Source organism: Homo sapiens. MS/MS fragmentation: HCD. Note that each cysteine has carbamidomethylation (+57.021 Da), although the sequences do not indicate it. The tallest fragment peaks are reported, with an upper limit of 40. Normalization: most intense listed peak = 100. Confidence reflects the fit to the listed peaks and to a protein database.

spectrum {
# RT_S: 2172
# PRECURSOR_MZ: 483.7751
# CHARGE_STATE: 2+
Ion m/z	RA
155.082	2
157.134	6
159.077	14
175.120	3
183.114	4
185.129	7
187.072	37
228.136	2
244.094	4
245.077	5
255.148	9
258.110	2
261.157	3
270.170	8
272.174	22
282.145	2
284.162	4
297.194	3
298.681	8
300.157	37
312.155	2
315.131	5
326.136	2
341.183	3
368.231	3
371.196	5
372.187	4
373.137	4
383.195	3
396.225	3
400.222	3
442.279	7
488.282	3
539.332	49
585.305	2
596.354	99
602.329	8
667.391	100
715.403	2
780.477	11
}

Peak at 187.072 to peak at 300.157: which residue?
Subtraction gives 113.085, which matches the residue mass of leucine or isoleucine (L/I) (113.084).

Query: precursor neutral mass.
965.536 Da, from (m/z − 1.00728) × 2.

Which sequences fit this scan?
DALAGPGIPR
Estimated probability: 99%
Also possible: none

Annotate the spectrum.
155.082 [int. GP] | 157.134 [int. AL-CO] | 159.077 [a2] | 175.120 [y1] | 185.129 [int. AL] | 187.072 [b2] | 255.148 [y2-NH3] | 270.170 [y5²⁺] | 272.174 [y2] | 282.145 [b3-H2O] | 298.681 [y6²⁺] | 300.157 [b3] | 368.231 [y3-NH3] | 371.196 [b4] | 442.279 [y4] | 539.332 [y5] | 596.354 [y6] | 667.391 [y7] | 780.477 [y8]

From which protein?
Transducin-like enhancer protein 3 (TLE3, Q04726), residues 466 to 475.

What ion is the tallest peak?
m/z 667.391 = y7; the last 7 residues (AGPGIPR), charge 1+.

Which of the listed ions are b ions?
b2, b3 and b4.

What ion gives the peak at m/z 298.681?
That peak, m/z 298.681, is y6²⁺: the last 6 residues (GPGIPR), charge 2+.